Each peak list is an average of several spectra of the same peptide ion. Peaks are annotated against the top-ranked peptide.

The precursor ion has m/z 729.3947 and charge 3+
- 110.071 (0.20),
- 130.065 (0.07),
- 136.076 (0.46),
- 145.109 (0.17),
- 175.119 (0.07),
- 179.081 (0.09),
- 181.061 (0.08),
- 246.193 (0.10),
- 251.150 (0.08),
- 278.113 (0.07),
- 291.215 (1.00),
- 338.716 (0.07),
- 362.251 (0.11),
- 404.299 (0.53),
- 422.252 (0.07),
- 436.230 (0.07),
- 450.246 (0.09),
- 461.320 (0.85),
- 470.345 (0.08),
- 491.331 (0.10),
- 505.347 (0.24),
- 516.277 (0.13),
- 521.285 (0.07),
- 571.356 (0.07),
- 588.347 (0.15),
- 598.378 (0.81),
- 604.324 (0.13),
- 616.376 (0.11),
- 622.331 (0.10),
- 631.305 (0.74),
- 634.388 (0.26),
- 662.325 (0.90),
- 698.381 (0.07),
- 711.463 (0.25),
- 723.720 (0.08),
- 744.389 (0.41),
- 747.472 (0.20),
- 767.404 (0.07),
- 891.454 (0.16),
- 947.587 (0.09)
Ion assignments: 110.071 (imm(H)); 145.109 (whole tag); 251.150 (internal-LH); 291.215 (y1); 404.299 (y2); 461.320 (y3); 516.277 (b3); 598.378 (y4); 631.305 (b4); 711.463 (y5); 723.720 (prec-NH3^3); 744.389 (b5); 891.454 (b6)
Best hit: [iTRAQ4plex]-IEEDIFNENNLLHGIK[iTRAQ4plex]
Match probability: 99%
Mods: an iTRAQ 4-plex tag on the N-terminus and an iTRAQ 4-plex tag on K16
Matched intensity: 58%
Residues whose order the peaks leave open: I1-E3, N7-L11

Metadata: Sample organism: Plasmodium falciparum. The method of fragmentation was HCD.